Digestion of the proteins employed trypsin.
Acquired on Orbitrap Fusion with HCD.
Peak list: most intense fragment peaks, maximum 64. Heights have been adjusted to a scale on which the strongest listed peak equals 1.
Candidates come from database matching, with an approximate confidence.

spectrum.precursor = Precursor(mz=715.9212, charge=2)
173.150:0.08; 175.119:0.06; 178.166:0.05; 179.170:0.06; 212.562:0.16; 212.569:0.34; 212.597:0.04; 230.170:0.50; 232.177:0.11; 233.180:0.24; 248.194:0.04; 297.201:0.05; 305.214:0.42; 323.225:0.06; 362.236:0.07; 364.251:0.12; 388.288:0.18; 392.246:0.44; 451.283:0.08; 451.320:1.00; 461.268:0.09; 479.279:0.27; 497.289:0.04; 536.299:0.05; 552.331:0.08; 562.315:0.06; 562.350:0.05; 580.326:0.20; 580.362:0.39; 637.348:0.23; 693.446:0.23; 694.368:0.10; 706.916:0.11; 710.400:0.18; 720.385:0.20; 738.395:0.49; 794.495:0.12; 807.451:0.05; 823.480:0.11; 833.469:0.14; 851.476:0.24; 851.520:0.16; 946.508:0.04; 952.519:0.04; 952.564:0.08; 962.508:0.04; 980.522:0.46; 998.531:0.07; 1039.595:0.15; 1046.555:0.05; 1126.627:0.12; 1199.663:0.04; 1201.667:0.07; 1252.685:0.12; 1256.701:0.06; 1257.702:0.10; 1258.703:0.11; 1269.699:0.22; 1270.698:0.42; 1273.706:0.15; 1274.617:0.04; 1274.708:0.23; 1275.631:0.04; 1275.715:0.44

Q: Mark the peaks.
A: {"305.214": "tag ion", "364.251": "a1+", "392.246": "b1+", "451.283": "a2+", "451.320": "y1+", "461.268": "b2-H2O+", "479.279": "b2+", "552.331": "a3+", "562.315": "b3-H2O+", "562.350": "y2-H2O+", "580.326": "b3+", "580.362": "y2+", "637.348": "b4+", "693.446": "y3+", "706.916": "precursor-H2O++", "710.400": "a5+", "720.385": "b5-H2O+", "738.395": "b5+", "794.495": "y4+", "823.480": "a6+", "833.469": "b6-H2O+", "851.476": "b6+", "851.520": "y5+", "952.564": "y6+", "962.508": "b7-H2O+", "980.522": "b7+", "1039.595": "y7+"}

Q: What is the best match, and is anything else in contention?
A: {"[TMTpro]-SSTGTLEK[TMTpro]": "very high, 99%"}

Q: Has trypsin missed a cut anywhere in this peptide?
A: Zero missed sites.